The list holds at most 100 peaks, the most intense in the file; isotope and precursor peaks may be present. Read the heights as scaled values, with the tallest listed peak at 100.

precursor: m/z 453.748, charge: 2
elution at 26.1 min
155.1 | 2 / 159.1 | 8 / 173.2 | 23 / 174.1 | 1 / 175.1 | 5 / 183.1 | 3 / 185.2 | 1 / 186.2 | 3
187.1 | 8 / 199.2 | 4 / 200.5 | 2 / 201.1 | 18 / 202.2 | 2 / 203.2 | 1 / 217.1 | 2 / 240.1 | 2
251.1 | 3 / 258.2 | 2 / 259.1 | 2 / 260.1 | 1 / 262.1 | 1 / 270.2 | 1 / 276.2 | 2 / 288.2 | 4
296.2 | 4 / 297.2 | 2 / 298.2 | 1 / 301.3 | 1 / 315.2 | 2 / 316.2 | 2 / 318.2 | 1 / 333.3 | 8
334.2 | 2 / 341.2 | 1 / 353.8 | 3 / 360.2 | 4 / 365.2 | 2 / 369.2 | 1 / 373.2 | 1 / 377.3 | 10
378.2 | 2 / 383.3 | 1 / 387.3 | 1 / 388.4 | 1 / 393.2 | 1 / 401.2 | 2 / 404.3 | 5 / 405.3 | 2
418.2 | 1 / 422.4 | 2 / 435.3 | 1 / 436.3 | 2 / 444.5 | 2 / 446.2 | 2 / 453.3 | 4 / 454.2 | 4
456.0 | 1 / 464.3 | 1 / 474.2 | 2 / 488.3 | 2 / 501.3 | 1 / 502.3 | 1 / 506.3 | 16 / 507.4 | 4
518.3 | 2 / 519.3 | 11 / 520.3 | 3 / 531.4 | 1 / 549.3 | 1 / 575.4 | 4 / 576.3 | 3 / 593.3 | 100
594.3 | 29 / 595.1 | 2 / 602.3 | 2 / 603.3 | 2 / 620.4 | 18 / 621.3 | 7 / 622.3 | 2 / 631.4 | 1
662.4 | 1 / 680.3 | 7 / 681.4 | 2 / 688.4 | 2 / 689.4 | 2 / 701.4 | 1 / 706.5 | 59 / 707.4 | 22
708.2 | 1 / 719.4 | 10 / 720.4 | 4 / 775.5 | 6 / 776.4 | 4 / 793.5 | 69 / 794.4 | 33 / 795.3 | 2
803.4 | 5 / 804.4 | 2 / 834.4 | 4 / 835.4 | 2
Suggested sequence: LSISETTR (confidence 0.99)
Elemental formula: C37H67N11O15; Matched intensity: 66%; Backbone bonds with an ion: 7 of 7
Marked peaks: 593.3 = y5, 793.5 = y7, 706.5 = y6, 794.4 = y7 isotope, 594.3 = y5 isotope, 173.2 = a2, 707.4 = y6 isotope, 201.1 = b2, 506.3 = y4, 377.3 = y3, 775.5 = y7-H2O, 175.1 = y1, 507.4 = y4 isotope, 575.4 = y5-H2O, 296.2 = b3-H2O, 360.2 = y3-NH3, 183.1 = b2-H2O, 353.8 = y6^2+, 688.4 = y6-H2O, 276.2 = y2, 378.2 = y3 isotope, 258.2 = y2-H2O, 401.2 = b4

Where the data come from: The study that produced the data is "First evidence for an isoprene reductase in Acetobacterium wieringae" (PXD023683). Recorded for this sample: organism: enrichment culture (Acetobacterium wieringae and Comamonas sp.); material: cells; medium: H2/bicarbonate minimal medium; treatment: no isoprene; time: 10 days. Digestion of the proteins employed trypsin. Data were collected with HCD fragmentation on Orbitrap Fusion Lumos. Fragment m/z values are accurate only to about 0.5.